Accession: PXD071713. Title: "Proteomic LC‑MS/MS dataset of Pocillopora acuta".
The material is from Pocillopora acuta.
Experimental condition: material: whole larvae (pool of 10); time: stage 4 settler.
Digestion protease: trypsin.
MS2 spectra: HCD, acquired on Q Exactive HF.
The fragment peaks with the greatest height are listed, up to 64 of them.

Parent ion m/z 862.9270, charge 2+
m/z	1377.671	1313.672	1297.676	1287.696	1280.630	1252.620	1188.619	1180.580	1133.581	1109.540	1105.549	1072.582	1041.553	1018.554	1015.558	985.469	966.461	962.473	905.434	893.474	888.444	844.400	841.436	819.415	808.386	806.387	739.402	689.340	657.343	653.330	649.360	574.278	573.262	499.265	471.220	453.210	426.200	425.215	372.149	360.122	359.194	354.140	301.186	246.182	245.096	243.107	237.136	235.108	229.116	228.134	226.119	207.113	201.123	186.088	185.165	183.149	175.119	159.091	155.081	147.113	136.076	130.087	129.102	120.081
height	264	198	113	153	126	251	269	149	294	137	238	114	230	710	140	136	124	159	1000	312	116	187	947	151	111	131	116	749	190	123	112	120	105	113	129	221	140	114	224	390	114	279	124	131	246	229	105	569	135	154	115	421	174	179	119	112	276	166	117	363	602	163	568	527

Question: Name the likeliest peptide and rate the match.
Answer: AYLPM(ox)DPATQDLFVK [highly likely]

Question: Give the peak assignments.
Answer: 120.081 = imm F, 129.102 = y(1)-H2O, 130.087 = y(1)-NH3, 136.076 = imm Y, 147.113 = y(1), 207.113 = a(2), 235.108 = b(2), 246.182 = y(2), 360.122 = internal-PM(ox)D, 657.343 = y(12)-CH4SO²⁺, 689.340 = y(12)²⁺, 1018.554 = y(9), 1133.581 = y(10), 1280.630 = y(11), 1313.672 = y(12)-CH4SO, 1377.671 = y(12)